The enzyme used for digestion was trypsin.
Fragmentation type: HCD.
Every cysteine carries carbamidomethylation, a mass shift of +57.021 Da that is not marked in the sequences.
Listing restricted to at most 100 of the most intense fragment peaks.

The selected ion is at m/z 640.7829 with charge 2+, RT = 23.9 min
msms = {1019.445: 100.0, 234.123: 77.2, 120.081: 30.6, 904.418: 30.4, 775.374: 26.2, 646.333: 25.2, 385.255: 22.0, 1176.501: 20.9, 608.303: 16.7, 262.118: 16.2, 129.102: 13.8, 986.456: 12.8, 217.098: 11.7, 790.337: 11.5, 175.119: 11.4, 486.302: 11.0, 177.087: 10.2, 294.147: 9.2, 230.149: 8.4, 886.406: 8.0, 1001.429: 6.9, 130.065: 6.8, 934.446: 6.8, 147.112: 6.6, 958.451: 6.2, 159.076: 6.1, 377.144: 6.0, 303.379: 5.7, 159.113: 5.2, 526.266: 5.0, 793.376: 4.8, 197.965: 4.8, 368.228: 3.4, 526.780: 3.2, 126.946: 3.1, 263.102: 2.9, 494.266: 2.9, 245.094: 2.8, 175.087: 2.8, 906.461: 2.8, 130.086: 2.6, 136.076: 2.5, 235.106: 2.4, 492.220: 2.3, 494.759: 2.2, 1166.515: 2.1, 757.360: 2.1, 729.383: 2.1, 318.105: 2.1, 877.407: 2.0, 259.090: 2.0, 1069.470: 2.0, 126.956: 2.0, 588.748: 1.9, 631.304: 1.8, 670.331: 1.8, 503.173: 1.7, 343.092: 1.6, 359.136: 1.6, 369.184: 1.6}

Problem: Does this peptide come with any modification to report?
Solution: No, none.

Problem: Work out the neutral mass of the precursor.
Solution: 1279.551 Da; that is (m/z − 1.00728) times 2.

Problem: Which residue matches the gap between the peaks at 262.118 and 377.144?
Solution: Subtraction gives 115.026, which matches the residue mass of aspartate (D) (115.027).

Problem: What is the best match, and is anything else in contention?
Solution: NFDEECTPIR
ID confidence: high

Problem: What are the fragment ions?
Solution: 120.081 is Imm-F, 175.119 is y1, 234.123 is a2, 235.106 is int. FD-CO, 245.094 is b2-NH3, 259.090 is int. EE, 262.118 is b2, 263.102 is int. FD, 359.136 is b3-H2O, 368.228 is y3-NH3, 377.144 is b3, 385.255 is y3, 486.302 is y4, 646.333 is y5, 757.360 is y6-H2O, 775.374 is y6, 886.406 is y7-H2O, 904.418 is y7, 1001.429 is y8-H2O, 1019.445 is y8, 1166.515 is y9

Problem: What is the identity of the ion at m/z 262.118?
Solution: m/z 262.118 is labelled b2, which refers to the first 2 residues (NF), charge 1+.

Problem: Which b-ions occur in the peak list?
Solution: b2 and b3.